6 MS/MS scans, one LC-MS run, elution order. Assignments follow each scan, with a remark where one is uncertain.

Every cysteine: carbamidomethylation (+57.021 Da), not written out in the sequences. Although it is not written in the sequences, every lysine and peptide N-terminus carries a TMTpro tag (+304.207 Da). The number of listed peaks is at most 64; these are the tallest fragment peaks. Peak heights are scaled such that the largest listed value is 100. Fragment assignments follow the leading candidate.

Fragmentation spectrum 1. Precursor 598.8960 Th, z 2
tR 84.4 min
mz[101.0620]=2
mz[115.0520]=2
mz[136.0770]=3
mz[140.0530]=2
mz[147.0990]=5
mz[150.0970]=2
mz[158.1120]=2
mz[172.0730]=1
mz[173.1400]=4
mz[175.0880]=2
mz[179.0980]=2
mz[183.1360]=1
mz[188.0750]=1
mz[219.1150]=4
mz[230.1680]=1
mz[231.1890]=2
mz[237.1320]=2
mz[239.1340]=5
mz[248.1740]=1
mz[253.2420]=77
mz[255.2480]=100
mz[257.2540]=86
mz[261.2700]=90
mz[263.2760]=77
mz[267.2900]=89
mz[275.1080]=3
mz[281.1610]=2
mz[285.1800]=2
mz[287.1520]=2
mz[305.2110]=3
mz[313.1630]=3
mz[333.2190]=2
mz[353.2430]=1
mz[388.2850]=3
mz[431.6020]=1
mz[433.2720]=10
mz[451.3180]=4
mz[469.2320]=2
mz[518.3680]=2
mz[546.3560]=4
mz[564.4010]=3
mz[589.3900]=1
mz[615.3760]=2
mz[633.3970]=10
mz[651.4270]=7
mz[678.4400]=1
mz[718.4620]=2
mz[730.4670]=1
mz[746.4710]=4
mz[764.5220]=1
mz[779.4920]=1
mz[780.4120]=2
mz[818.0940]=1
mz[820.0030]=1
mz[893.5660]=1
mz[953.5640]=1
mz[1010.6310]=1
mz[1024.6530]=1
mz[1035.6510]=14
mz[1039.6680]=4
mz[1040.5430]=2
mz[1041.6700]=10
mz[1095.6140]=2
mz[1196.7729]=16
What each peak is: y5 at 651.4270, y6 at 764.5220, b1 at 433.2720, b2 at 546.3560, a2 at 518.3680, p at 1196.7729
Potential peptides:
  QLLHILR 75%

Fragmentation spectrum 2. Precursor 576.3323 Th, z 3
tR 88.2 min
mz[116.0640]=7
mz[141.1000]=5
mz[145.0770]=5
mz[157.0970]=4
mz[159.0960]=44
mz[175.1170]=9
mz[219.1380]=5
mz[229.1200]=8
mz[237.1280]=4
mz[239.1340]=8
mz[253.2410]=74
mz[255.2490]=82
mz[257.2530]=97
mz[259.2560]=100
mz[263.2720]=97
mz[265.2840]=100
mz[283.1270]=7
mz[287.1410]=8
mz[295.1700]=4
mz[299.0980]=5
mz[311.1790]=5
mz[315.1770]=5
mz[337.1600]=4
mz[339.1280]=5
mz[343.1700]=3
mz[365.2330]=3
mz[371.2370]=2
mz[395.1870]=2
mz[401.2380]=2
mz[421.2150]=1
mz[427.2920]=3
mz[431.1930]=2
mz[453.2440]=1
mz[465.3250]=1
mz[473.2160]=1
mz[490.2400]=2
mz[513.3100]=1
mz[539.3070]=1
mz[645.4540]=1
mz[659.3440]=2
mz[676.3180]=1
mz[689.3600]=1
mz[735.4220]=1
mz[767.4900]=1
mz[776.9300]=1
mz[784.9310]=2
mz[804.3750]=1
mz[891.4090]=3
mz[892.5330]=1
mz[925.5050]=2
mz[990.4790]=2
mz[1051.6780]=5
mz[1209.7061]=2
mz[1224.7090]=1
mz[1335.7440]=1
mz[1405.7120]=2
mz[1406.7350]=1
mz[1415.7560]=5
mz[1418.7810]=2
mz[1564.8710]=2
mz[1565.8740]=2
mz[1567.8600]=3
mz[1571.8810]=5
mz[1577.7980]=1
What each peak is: y1 at 175.1170, y3 at 490.2400, y4 at 676.3180, y5 at 804.3750, y6 at 891.4090, y7 at 990.4790, b4 at 1051.6780, b7^2+ at 776.9300, y3-NH3 at 473.2160
Potential peptides:
  KVSQWWER 90%
Mods: only the fixed ones; Calculated mass: 1725.9812 Da

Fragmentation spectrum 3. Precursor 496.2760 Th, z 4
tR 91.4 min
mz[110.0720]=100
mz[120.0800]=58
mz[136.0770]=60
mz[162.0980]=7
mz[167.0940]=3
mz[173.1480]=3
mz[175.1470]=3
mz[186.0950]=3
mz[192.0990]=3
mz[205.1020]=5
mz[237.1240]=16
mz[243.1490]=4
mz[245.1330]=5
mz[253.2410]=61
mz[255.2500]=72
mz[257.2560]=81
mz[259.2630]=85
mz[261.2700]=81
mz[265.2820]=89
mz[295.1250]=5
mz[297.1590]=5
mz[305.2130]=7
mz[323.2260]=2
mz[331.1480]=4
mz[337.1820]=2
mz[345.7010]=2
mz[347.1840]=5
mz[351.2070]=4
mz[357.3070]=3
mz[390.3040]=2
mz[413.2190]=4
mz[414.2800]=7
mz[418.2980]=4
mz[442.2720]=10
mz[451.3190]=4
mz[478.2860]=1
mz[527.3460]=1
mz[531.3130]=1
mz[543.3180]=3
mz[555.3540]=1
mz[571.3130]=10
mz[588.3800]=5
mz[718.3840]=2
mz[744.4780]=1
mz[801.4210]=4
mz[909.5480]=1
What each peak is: y1 at 451.3190, y2 at 588.3800, b1 at 442.2720, b2 at 571.3130, b3 at 718.3840, b4-H2O at 801.4210, a1 at 414.2800, a2 at 543.3180, ALMP internal at 413.2190, Imm-H at 110.0720, Imm-F at 120.0800, Imm-Y at 136.0770, whole tag at 305.2130
Potential peptides:
  HEFTYALMPHK 95%
Mods: only the fixed ones; Calculated mass: 1981.0741 Da

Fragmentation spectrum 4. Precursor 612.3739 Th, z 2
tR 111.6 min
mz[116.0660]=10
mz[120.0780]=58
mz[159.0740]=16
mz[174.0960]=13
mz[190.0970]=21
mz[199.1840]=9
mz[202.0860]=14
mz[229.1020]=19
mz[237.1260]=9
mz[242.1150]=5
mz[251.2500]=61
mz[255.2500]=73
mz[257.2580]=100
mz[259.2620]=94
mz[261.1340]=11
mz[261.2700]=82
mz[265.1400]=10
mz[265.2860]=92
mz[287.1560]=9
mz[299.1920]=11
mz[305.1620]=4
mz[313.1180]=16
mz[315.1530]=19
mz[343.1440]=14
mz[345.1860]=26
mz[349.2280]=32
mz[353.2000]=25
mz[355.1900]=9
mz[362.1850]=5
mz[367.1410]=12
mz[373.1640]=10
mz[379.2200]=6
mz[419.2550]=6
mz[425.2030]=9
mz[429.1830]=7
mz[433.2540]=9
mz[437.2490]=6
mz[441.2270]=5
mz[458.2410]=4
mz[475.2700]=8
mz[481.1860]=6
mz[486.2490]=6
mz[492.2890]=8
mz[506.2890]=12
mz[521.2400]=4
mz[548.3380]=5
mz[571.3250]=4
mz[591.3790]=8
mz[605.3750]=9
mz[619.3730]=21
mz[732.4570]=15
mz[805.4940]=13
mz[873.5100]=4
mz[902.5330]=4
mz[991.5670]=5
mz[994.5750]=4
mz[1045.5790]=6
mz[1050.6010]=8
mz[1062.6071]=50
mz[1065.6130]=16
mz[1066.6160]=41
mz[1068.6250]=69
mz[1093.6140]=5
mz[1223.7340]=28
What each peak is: y4 at 492.2890, y5 at 605.3750, y7 at 805.4940, b1 at 419.2550, b2 at 506.2890, b3 at 619.3730, b4 at 732.4570, y2-NH3 at 305.1620, y3-NH3 at 362.1850, y4-NH3 at 475.2700, a3 at 591.3790, p at 1223.7340, Imm-F at 120.0780
Potential peptides:
  NSLILGFR 90%
Mods: only the fixed ones; Calculated mass: 1222.7358 Da

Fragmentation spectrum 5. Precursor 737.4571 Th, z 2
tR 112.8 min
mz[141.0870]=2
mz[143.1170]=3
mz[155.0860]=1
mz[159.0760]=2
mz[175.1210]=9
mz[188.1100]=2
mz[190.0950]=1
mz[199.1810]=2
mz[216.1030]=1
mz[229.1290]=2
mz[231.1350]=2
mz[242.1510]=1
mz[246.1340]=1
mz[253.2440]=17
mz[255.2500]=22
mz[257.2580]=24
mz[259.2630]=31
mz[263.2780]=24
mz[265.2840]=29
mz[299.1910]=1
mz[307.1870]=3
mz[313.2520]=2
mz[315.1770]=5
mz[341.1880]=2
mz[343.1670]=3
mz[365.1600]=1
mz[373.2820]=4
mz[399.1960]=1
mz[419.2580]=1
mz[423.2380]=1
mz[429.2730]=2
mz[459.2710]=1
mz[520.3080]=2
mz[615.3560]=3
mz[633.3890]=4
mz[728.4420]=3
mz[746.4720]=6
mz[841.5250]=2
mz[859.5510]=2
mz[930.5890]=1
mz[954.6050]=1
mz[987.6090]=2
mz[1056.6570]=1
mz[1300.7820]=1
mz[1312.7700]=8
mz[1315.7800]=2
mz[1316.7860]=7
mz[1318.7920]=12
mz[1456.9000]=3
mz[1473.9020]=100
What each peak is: y1 at 175.1210, y6 at 615.3560, y7 at 728.4420, y8 at 841.5250, y9 at 954.6050, b1 at 419.2580, b2 at 520.3080, b3 at 633.3890, b4 at 746.4720, b5 at 859.5510, b6 at 930.5890, b7 at 987.6090, y2-NH3 at 229.1290, p at 1473.9020
Potential peptides:
  NTLLIAGLQAR 90%
Mods: only the fixed ones; Calculated mass: 1472.9000 Da

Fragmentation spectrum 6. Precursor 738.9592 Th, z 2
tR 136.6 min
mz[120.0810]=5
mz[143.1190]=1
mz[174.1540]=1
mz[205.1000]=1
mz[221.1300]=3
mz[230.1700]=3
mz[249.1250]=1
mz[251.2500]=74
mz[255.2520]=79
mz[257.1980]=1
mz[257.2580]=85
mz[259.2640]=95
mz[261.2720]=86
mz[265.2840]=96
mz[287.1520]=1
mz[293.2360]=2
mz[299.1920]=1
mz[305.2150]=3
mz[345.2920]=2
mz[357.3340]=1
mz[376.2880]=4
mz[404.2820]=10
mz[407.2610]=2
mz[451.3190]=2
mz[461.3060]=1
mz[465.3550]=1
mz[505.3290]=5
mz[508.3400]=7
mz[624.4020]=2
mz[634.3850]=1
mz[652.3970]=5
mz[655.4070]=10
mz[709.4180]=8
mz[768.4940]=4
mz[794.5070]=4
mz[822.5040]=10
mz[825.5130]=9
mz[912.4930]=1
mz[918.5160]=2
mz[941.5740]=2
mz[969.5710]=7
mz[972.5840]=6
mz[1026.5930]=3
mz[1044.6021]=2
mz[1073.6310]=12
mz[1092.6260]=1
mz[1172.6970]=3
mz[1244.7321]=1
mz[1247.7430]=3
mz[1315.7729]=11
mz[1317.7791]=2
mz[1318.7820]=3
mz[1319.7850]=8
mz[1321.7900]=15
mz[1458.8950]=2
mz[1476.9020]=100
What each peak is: y1 at 451.3190, y2 at 508.3400, y3 at 655.4070, y4 at 768.4940, y5 at 825.5130, y6 at 972.5840, y7 at 1073.6310, b1 at 404.2820, b2 at 505.3290, b3 at 652.3970, b4 at 709.4180, b5 at 822.5040, b6 at 969.5710, b7 at 1026.5930, b3-H2O at 634.3850, a1 at 376.2880, a3 at 624.4020, a5 at 794.5070, a6 at 941.5740, p at 1476.9020, Imm-F at 120.0810, whole tag at 305.2150
Potential peptides:
  VTFGLFGK 90%
Mods: only the fixed ones; Calculated mass: 1475.8997 Da

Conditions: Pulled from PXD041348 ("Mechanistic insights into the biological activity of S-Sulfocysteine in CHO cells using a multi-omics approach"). In terms of species, the sample is from Cricetulus griseus. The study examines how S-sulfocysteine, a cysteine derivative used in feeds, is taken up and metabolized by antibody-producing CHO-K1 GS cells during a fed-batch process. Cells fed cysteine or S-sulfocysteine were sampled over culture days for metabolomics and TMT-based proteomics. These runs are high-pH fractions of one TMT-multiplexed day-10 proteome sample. Cell pellets lysed in RIPA, reduced/alkylated, on-bead trypsin digestion (KingFisher), TMTpro 16plex labeling, mixed, high-pH reversed-phase fractionation; nanoLC on Aurora C18 column with timsTOF Pro in DDA-PASEF positive mode. Experimental condition: run type: fraction series; strain: CHO-K1 GS; material: cells; extract: tryptic peptides, high pH reversed-phase fraction; fraction: fraction 4. Proteins were subjected to digestion with trypsin. Data were collected on timsTOF Pro.